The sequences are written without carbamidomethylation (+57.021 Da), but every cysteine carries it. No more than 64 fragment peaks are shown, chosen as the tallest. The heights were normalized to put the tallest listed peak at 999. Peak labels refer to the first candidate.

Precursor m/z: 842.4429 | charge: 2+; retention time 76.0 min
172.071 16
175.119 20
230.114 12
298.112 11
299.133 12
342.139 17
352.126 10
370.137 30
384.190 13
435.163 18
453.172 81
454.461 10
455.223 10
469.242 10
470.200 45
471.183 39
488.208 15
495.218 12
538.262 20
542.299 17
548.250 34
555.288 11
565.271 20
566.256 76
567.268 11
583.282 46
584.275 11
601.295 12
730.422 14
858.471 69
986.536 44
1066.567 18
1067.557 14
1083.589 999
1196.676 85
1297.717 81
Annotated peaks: 175.119 y1 +R, 730.422 y6, 858.471 y8 +GA, 986.536 y10 +GA, 1083.589 y11 +P, 542.299 y11(2+), 1196.676 y12 +L, 1297.717 y13 +T, 172.071 b2 +NG, 488.208 b6, 601.295 b7 +L, 1066.567 y11-NH3, 298.112 b4-H2O, 370.137 b5-NH3, 470.200 b6-H2O, 471.183 b6-NH3, 583.282 b7-H2O, 584.275 b7-NH3, 230.114 int QT
Candidates:
1. NGSGATLPGAGANVQTLR, probability 0.90
Mods: none | Chemical formula: C69H118N24O25 | Intensity explained: 81% | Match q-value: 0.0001 | Observed mass: 1682.871 Da

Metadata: The enzyme used for digestion was trypsin. The instrument in this experiment was Q Exactive Plus.